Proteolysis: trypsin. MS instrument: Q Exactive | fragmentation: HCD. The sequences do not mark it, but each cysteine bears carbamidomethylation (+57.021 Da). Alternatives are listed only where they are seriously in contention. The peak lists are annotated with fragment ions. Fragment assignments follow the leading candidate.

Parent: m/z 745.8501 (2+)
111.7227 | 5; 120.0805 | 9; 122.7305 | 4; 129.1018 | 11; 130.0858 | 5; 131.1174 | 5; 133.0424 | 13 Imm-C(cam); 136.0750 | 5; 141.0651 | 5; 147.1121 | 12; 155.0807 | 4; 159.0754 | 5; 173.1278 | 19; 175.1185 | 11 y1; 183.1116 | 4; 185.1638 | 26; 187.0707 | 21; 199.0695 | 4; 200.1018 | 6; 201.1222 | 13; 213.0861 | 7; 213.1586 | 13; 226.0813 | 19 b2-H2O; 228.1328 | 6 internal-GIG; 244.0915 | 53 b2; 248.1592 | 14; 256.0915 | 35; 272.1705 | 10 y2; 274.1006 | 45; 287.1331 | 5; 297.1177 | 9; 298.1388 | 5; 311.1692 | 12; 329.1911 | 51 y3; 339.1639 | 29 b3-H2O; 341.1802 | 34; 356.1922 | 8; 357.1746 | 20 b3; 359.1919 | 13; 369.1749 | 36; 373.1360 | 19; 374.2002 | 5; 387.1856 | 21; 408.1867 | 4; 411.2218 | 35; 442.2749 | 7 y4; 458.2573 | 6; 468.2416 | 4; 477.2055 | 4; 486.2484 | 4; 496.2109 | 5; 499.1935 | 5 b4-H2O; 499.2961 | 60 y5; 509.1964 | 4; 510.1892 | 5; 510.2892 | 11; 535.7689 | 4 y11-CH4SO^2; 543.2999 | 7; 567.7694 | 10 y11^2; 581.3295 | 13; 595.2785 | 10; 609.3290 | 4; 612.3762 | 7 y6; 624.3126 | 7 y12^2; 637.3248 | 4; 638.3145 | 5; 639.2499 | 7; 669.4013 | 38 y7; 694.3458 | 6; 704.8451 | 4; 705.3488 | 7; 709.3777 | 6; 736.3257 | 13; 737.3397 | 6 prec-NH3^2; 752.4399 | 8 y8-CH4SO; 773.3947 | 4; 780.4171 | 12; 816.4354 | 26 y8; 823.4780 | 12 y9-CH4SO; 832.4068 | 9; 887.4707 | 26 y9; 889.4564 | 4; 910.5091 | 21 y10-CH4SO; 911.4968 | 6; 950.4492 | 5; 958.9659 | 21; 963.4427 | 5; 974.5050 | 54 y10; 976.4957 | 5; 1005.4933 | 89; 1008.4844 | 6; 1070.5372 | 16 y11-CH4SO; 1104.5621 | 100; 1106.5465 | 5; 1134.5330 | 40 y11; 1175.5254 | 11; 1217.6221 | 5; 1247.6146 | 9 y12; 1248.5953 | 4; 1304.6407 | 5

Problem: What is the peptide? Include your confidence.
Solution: ENLCSAM(+15.99)GIGIGPR (very likely)

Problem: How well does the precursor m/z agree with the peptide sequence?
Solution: Error in ppm: -10.8 (calculated m/z 745.8581).